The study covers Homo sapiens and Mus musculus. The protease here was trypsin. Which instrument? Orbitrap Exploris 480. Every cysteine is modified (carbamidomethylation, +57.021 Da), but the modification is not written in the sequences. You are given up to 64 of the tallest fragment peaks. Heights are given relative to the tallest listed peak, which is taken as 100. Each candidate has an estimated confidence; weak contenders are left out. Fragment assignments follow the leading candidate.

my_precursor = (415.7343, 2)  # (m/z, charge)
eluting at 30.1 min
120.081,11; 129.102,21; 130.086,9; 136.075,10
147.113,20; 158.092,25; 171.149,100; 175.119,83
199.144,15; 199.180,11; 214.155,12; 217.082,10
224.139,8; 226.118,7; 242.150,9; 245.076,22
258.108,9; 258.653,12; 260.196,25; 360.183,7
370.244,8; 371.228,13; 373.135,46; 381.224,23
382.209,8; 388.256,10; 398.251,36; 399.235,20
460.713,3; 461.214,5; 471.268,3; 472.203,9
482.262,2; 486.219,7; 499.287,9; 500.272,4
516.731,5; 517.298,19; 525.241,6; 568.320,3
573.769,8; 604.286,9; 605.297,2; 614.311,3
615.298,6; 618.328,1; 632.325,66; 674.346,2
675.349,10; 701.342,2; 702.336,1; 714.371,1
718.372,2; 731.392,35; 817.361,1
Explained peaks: 171.149 (a2) | 632.325 (y5) | 373.135 (internal DEQ) | 731.392 (y6) | 260.196 (y2) | 245.076 (internal DE) | 129.102 (y1-18) | 147.113 (y1) | 517.298 (y4) | 199.144 (b2) | 371.228 (y3-17) | 214.155 (internal QL-28) | 388.256 (y3) | 217.082 (internal DE-28) | 258.108 (internal EQ) | 499.287 (y4-18) | 472.203 (internal VDEQ) | 130.086 (y1-17) | 242.150 (internal QL) | 370.244 (y3-18) | 486.219 (internal DEQL) | 615.298 (y5-17) | 500.272 (y4-17) | 614.311 (y5-18) | 714.371 (y6-17)
Call: VVDEQLK (0.99)
Matched intensity: 60%; Backbone bonds with an ion: 6 of 6; Precursor neutral mass: 829.454 Da; Order not shown by the fragments: none